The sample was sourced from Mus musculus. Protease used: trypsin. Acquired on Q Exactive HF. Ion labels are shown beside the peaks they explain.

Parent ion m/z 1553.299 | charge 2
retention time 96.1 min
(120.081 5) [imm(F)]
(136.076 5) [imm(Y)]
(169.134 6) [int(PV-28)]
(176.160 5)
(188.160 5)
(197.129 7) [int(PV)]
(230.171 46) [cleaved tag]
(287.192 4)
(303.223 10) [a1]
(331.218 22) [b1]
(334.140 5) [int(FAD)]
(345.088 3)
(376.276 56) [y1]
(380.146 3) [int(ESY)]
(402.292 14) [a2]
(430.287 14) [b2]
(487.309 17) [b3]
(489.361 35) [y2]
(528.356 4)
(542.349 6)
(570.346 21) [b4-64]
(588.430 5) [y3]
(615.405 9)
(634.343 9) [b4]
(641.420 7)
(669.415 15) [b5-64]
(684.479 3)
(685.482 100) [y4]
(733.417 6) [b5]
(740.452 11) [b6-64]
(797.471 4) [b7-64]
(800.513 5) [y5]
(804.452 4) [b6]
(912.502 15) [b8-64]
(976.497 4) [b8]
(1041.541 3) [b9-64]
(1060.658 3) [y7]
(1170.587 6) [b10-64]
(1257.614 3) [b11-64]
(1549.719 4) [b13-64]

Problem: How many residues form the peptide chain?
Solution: It contains 24 residues.

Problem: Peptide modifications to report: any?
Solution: Yes, the peptide has a TMT 6/10/11-plex tag on the N-terminus, oxidation on M4 and a TMT 6/10/11-plex tag on K24.

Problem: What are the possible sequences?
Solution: (tmt)-TVGM(ox)VAGDEESYEVFADLFDPVIK(tmt) 99%